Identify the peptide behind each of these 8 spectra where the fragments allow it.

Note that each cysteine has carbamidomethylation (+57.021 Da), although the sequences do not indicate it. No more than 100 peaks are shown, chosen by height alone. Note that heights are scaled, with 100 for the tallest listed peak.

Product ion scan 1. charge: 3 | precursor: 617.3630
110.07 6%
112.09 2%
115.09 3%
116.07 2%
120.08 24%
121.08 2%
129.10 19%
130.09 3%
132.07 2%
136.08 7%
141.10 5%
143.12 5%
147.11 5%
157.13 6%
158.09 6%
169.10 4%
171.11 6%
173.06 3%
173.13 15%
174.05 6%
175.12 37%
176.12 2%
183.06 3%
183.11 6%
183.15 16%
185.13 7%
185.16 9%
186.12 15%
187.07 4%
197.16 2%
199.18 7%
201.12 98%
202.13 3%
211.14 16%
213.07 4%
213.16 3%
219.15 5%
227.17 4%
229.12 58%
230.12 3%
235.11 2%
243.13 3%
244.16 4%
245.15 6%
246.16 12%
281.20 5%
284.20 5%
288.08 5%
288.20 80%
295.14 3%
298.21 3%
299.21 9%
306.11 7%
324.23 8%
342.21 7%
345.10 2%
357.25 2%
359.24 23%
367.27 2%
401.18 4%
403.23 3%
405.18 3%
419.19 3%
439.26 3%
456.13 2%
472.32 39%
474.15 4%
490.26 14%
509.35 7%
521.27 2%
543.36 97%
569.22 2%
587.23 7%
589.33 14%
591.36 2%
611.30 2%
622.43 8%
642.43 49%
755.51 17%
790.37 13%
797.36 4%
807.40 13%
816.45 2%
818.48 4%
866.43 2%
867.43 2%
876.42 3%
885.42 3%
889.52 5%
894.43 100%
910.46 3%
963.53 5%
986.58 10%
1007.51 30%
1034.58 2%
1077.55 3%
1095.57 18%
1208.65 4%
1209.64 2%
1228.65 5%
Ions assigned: 175.12: y1; 246.16: y2; 359.24: y3; 472.32: y4; 543.36: y5; 642.43: y6; 755.51: y7; 1228.65: y12; 186.12: b2; 299.21: b3; 509.35: b5; 622.43: b6; 1095.57: b11; 1208.65: b12; 158.09: y1-NH3; 169.10: b2-NH3; 281.20: b3-H2O; 141.10: b3-H2O(2+); 1077.55: b11-H2O; 284.20: internal LVA; 288.08: internal N(+0.98)GD; 298.21: internal ALI; 324.23: internal LPI; 345.10: internal N(+0.98)GDG; 439.26: internal PIIN(+0.98); 611.30: internal PIIN(+0.98)GD; 112.09: R-NH3 immonium; 176.12: y1+i
Assignment: GKLPIIN(+0.98)GDGELVALIAR
Match confidence: 95%
Next best: -

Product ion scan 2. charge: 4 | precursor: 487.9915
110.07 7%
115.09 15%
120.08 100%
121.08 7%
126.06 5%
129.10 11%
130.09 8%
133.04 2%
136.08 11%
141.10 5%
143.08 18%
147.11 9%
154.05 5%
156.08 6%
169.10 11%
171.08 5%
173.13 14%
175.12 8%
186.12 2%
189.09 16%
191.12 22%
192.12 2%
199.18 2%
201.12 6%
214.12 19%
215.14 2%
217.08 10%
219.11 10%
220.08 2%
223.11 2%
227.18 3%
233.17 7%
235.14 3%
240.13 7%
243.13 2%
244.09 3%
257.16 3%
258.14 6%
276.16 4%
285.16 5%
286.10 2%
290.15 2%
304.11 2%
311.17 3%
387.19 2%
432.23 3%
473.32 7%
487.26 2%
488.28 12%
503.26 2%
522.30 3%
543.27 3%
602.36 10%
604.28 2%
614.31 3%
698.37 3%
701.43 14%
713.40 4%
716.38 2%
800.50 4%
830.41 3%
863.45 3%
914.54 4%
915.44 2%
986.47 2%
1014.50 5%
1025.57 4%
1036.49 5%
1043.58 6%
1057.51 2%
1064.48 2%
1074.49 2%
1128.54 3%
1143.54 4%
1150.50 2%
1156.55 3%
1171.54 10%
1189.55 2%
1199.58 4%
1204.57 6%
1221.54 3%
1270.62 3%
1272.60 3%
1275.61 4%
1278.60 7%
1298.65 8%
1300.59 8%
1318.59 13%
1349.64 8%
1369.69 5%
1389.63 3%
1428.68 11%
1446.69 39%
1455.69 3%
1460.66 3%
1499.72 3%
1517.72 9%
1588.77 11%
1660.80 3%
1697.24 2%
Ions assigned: 147.11: y1; 276.16: y2; 604.28: y13(2+); 1278.60: y14; 1349.64: y15; 1446.69: y16; 1517.72: y17; 1588.77: y18; 830.41: y19(2+); 219.11: b2; 290.15: b3; 432.23: b5; 503.26: b6; 129.10: y1-H2O; 130.09: y1-NH3; 258.14: y2-H2O; 1189.55: y13-H2O; 1428.68: y16-H2O; 1499.72: y17-H2O; 191.12: a2; 214.12: internal AAA; 240.13: internal AAP; 285.16: internal AAAA; 311.17: internal AAAP; 120.08: F immonium; 121.08: F immonium+i; 192.12: a2+i
Assignment: FAAAAAPAAAAAAPAAAAVEEK with a calcium ion in place of two protons (+37.947 Da) (unlocalised)
Match confidence: 40%
Next best: none of these - 60%

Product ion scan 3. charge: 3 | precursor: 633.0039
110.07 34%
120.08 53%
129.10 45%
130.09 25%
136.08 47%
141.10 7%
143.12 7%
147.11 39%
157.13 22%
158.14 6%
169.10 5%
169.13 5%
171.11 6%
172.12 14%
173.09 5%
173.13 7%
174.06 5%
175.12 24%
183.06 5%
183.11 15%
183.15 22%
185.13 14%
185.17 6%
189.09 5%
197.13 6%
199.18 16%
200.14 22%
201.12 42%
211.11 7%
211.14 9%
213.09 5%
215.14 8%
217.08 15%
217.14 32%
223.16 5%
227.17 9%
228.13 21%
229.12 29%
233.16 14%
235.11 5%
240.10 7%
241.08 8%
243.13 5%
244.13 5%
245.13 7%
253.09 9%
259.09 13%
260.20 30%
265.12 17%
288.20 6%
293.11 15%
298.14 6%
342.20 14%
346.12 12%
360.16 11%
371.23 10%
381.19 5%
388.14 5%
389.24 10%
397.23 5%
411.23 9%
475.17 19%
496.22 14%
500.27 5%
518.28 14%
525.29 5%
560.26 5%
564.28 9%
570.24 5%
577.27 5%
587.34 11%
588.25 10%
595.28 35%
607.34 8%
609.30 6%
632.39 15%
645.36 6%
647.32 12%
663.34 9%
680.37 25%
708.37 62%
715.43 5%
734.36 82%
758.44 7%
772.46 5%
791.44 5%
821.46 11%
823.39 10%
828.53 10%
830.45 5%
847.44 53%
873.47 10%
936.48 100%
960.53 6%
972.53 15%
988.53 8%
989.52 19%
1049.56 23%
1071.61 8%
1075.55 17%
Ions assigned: 147.11: y1; 260.20: y2; 389.24: y3; 518.28: y4; 647.32: y5; 734.36: y6; 847.44: y7; 960.53: y8; 1075.55: y9; 244.13: b2; 381.19: b3; 496.22: b4; 595.28: b5; 298.14: b5(2+); 708.37: b6; 821.46: b7; 411.23: b7(2+); 936.48: b8; 1049.56: b9; 525.29: b9(2+); 129.10: y1-H2O; 130.09: y1-NH3; 371.23: y3-H2O; 500.27: y4-H2O; 240.10: b4-NH3(2+); 577.27: b5-H2O; 680.37: a6; 173.13: internal LS-CO; 183.11: internal LS-H2O; 189.09: internal SE-CO; 199.18: internal IL-CO; 201.12: internal LS; 215.14: internal EL-CO; 217.08: internal SE; 227.17: internal IL; 229.12: internal LD; 241.08: internal EE-H2O; 243.13: internal EL; 253.09: internal DH; 259.09: internal EE; 342.20: internal ILD; 346.12: internal SEE; 388.14: internal EEE; 475.17: internal SEEE; 110.07: H immonium
Assignment: KDHDVILDILSEEELK at M+1
Match confidence: 99%
Next best: -

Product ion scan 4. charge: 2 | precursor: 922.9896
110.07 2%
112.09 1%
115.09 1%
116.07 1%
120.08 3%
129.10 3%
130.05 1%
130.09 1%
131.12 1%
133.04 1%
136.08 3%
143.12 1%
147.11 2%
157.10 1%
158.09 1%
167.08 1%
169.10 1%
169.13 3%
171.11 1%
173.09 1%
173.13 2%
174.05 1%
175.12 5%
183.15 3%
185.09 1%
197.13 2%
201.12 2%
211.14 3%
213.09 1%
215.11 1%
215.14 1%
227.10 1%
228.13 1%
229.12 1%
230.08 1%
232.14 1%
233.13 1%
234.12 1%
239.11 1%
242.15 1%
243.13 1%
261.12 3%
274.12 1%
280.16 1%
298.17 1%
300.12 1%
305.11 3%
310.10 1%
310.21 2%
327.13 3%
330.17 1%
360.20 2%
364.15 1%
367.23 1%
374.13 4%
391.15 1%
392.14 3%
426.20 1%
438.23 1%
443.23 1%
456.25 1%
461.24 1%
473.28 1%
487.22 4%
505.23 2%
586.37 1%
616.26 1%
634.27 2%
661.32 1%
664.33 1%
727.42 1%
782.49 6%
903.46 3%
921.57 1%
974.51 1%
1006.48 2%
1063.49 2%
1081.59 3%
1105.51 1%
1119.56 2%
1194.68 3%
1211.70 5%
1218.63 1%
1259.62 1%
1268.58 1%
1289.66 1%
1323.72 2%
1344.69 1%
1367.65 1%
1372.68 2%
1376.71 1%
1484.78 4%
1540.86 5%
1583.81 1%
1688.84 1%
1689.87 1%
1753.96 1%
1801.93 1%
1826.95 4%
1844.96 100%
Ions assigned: 175.12: y1; 232.14: y2; 360.20: y3; 473.28: y4; 586.37: y5; 782.49: y7; 1211.70: y10; 727.42: y12(2+); 1540.86: y13; 305.11: b2; 392.14: b3; 505.23: b4; 634.27: b5; 1063.49: b8; 1259.62: b10; 1372.68: b11; 158.09: y1-NH3; 215.11: y2-NH3; 456.25: y4-NH3; 1081.59: y9-NH3; 1194.68: y10-NH3; 1323.72: y11-NH3; 374.13: b3-H2O; 487.22: b4-H2O; 616.26: b5-H2O; 364.15: a3; 1344.69: a11; 1844.96: precursor; 310.21: internal PVL; 330.17: internal ESL; 112.09: R-NH3 immonium; 120.08: F immonium; 133.04: C(cam) immonium
Assignment: (+27.99)-FESLELCRPVLLQGR
Match confidence: 85%
Next best: none of these - 15%

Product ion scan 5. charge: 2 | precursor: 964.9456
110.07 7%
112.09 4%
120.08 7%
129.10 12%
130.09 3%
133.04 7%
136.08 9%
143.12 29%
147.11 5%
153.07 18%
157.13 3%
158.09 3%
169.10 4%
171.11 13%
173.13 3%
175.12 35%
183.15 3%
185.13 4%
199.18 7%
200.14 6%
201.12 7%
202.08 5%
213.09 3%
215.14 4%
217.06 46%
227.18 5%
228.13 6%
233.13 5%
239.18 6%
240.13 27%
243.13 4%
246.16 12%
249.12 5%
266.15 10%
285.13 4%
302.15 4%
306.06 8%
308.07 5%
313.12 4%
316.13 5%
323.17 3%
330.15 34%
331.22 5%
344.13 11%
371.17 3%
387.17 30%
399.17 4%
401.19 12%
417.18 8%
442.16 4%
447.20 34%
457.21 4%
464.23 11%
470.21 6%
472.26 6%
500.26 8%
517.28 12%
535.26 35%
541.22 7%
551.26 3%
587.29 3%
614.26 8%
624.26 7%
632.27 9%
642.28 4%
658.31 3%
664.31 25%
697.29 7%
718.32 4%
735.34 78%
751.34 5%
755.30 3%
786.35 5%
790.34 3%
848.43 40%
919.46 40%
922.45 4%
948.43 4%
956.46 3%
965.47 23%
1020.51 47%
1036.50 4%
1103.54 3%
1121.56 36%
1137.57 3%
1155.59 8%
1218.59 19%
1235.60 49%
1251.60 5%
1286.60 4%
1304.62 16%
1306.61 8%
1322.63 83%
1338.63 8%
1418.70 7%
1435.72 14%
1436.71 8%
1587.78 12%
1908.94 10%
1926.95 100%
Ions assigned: 175.12: y1; 551.26: y4; 751.34: y6; 1036.50: y9; 1137.57: y10; 1251.60: y11; 1338.63: y12; 171.11: b2; 158.09: y1-NH3; 143.12: a2; 112.09: R-NH3 immonium; 133.04: C(cam) immonium
Assignment: AVCM(+15.99)LSNTTAIAEAW(+31.99)SR
Match confidence: 40%
Next best: none of these - 60%

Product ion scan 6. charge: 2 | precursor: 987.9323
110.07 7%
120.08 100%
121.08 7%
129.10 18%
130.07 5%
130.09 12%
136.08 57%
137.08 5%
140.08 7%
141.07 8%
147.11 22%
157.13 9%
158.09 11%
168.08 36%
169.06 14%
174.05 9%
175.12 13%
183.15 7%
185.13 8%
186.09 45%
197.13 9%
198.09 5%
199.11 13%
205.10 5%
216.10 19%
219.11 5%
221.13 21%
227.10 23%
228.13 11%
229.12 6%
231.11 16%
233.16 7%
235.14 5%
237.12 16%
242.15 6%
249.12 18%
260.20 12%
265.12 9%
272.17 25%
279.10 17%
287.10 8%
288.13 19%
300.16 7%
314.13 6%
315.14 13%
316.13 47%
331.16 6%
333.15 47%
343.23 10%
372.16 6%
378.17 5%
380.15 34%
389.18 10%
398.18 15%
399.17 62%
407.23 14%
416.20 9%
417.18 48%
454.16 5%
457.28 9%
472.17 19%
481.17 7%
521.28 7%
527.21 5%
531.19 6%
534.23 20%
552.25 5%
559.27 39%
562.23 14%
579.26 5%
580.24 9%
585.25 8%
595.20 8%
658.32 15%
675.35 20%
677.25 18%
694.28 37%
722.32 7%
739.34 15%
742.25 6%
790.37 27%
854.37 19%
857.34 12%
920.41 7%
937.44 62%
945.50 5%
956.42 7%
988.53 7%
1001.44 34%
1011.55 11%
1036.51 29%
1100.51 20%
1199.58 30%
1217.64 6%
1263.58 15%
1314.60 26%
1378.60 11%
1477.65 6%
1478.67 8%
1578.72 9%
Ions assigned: 147.11: y1; 260.20: y2; 407.23: y3; 521.28: y4; 739.34: y5; 854.37: y6; 1001.44: y7; 1100.51: y8; 1263.58: y9; 1378.60: y10; 186.09: b2; 333.15: b3; 129.10: y1-H2O; 130.09: y1-NH3; 343.23: y3-CH4SO; 675.35: y5-CH4SO; 722.32: y5-NH3; 790.37: y6-CH4SO; 937.44: y7-CH4SO; 1036.51: y8-CH4SO; 1199.58: y9-CH4SO; 1314.60: y10-CH4SO; 1578.72: y12-CH4SO; 168.08: b2-H2O; 169.06: b2-NH3; 315.14: b3-H2O; 316.13: b3-NH3; 417.18: b4-NH3; 579.26: b5-H2O; 580.24: b5-NH3; 694.28: b6-H2O; 857.34: b7-H2O; 956.42: b8-H2O; 158.09: a2; 205.10: internal GF; 221.13: internal FT-CO; 231.11: internal FT-H2O; 237.12: internal TY-CO; 249.12: internal FT; 265.12: internal TY; 279.10: internal YD; 378.17: internal DYV; 380.15: internal TYD; 527.21: internal FTYD; 120.08: F immonium; 136.08: Y immonium; 121.08: F immonium+i; 137.08: Y immonium+i
Assignment: QGFTYDYVFDW(+31.99)NM(+15.99)LK
Match confidence: 90%
Next best: -

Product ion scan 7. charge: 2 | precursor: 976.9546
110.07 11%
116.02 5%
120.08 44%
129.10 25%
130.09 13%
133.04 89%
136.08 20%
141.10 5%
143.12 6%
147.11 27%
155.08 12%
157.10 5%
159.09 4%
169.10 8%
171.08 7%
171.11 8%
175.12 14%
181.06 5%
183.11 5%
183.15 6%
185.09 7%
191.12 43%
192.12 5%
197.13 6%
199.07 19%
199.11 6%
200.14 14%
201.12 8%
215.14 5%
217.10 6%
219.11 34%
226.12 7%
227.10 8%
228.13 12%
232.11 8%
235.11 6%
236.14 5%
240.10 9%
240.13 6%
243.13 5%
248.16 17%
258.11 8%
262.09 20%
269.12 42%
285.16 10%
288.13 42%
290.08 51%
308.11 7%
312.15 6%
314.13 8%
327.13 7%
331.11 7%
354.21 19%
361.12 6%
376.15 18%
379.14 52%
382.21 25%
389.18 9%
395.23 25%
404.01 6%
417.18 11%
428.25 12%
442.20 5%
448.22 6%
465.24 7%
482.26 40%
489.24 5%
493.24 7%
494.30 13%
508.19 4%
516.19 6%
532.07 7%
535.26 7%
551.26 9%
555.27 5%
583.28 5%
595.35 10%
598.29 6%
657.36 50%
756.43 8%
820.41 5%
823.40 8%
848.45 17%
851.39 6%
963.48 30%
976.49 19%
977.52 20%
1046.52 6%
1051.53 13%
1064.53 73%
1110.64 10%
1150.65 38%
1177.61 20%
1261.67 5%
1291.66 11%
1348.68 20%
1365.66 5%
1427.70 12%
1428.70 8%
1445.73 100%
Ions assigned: 147.11: y1; 248.16: y2; 395.23: y3; 482.26: y4; 595.35: y5; 848.45: y8; 963.48: y9; 1064.53: y10; 1177.61: y11; 1291.66: y12; 1348.68: y13; 1445.73: y14; 219.11: b2; 379.14: b3; 508.19: b4; 129.10: y1-H2O; 130.09: y1-NH3; 1046.52: y10-H2O; 1427.70: y14-H2O; 191.12: a2; 269.12: internal PGN; 285.16: internal GNI; 382.21: internal PGNI; 598.29: internal PGNITD; 120.08: F immonium; 133.04: C(cam) immonium; 192.12: a2+i; 1428.70: y14-H2O+i
Assignment: AFCEPGNITDN(-17.03)GVLSFTK
Match confidence: 70%
Next best: none of these - 30%

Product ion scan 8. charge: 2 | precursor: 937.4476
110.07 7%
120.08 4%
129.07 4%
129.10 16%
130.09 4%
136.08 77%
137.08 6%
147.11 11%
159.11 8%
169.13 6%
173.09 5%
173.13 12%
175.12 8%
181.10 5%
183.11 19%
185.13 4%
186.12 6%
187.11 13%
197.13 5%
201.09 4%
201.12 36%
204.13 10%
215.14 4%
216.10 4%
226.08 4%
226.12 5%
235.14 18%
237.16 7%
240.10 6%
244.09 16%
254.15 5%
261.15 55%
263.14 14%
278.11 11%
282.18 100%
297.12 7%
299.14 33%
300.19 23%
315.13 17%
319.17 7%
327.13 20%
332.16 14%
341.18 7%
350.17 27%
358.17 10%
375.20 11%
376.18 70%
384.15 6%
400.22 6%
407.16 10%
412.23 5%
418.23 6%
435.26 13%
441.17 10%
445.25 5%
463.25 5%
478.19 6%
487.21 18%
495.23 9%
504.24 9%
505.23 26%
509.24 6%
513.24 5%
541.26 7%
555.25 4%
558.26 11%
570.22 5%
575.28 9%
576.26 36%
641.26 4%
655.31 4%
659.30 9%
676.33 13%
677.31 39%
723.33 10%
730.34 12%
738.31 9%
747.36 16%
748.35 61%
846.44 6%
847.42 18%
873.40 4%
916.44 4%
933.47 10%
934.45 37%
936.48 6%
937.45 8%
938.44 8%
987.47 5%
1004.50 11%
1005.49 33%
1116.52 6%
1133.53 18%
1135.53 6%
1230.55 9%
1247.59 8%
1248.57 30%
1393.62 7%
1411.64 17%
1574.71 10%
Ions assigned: 147.11: y1; 204.13: y2; 261.15: y3; 376.18: y4; 505.23: y5; 576.26: y6; 677.31: y7; 748.35: y8; 847.42: y9; 934.45: y10; 1005.49: y11; 1248.57: y13; 1411.64: y14; 1574.71: y15; 201.12: b2; 300.19: b3; 463.25: b4; 129.10: y1-H2O; 130.09: y1-NH3; 186.12: y2-H2O; 187.11: y2-NH3; 358.17: y4-H2O; 487.21: y5-H2O; 558.26: y6-H2O; 659.30: y7-H2O; 730.34: y8-H2O; 916.44: y10-H2O; 987.47: y11-H2O; 1116.52: y12-H2O; 1230.55: y13-H2O; 1393.62: y14-H2O; 183.11: b2-H2O; 282.18: b3-H2O; 445.25: b4-H2O; 173.13: a2; 435.26: a4; 937.45: precursor(2+); 173.09: internal AT; 201.09: internal EA; 216.10: internal NE-CO; 226.08: internal NE-H2O; 235.14: internal VY-CO; 244.09: internal NE; 263.14: internal VY; 278.11: internal YN; 297.12: internal NEA-H2O; 299.14: internal YY-CO; 315.13: internal NEA; 327.13: internal YY; 332.16: internal SVY-H2O; 350.17: internal SVY; 407.16: internal YNE; 441.17: internal YYN; 570.22: internal YYNE; 136.08: Y immonium; 137.08: Y immonium+i
Assignment: ISVYYNEASVATAEN(+0.98)GGK
Match confidence: 99%
Next best: -

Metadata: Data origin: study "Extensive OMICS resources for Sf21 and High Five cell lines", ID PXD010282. Organisms in this study: Spodoptera frugiperda and Trichoplusia ni. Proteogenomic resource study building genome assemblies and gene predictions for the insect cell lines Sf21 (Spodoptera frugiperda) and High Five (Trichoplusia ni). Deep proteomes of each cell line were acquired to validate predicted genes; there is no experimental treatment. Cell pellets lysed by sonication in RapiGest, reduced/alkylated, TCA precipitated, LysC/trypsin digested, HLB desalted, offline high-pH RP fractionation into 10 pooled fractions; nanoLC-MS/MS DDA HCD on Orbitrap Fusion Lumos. Protein digestion was performed with trypsin. Note that fragments of known charge are reported as if singly charged.